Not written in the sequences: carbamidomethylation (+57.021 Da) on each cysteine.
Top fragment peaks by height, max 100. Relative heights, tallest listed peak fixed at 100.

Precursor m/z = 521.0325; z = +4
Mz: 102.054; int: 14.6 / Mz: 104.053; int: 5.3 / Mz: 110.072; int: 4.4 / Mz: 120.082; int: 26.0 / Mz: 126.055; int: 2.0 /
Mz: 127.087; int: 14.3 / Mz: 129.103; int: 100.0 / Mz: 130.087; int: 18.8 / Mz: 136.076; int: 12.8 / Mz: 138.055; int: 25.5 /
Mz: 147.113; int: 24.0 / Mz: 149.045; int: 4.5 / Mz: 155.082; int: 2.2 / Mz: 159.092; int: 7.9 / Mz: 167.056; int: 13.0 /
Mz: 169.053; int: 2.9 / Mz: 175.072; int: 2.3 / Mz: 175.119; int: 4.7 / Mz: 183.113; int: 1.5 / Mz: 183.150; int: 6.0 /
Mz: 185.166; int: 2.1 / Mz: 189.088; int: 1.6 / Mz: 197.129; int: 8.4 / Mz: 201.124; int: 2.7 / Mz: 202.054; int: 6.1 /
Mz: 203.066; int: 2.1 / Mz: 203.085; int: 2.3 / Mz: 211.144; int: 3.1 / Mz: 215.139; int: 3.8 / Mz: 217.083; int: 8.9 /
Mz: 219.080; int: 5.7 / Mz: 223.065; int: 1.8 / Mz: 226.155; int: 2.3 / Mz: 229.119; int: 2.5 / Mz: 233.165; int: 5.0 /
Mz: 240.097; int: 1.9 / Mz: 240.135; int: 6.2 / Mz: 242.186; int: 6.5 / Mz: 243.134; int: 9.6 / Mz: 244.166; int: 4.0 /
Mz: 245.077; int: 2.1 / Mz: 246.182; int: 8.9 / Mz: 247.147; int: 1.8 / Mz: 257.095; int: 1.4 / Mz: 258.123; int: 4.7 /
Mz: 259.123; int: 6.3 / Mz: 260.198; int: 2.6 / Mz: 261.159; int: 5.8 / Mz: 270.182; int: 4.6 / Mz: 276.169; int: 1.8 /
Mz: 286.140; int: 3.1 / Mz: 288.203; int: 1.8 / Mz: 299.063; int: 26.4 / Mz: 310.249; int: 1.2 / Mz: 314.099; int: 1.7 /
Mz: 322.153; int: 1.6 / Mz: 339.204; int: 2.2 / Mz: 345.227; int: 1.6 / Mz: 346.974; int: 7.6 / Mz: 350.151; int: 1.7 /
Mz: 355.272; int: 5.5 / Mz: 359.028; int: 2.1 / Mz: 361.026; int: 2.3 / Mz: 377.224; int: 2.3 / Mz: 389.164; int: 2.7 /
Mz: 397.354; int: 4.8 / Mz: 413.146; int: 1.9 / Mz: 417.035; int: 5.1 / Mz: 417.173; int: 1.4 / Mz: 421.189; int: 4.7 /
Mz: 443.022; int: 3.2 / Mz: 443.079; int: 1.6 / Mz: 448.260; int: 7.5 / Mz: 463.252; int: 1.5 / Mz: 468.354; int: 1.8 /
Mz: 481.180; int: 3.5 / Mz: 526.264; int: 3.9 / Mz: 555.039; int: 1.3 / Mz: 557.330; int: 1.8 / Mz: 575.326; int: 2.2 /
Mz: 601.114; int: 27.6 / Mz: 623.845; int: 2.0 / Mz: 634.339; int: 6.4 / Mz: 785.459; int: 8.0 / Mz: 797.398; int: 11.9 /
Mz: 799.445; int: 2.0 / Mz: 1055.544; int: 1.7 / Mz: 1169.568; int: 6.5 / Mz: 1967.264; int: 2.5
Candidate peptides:
1. LKIIDSEIDEKYWAMVK [high, 99%]
PTMs: none
Elemental formula: C96H153N21O28S
Calculated monoisotopic mass: 2080.0915 Da
Precursor mass error: +4.5 ppm
Cleavages seen: 12 of 16
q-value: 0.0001
Ions assigned: 102.054 -> imm(E) | 104.053 -> imm(M) | 129.103 -> y1-H2O | 130.087 -> y1-NH3 | 136.076 -> imm(Y) | 147.113 -> y1 | 159.092 -> imm(W) | 242.186 -> b2 | 246.182 -> y2 | 355.272 -> b3 | 377.224 -> y3 | 389.164 -> int. WAM | 421.189 -> int. YWA | 448.260 -> y4 | 463.252 -> y7++ | 468.354 -> b4 | 634.339 -> y5 | 797.398 -> y6 | 799.445 -> b7 | 1169.568 -> y9

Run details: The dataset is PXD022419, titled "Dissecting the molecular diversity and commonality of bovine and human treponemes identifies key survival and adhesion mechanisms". Sample details: material: cell pellet. The proteins had been digested by trypsin. Instrument for these spectra: Q Exactive.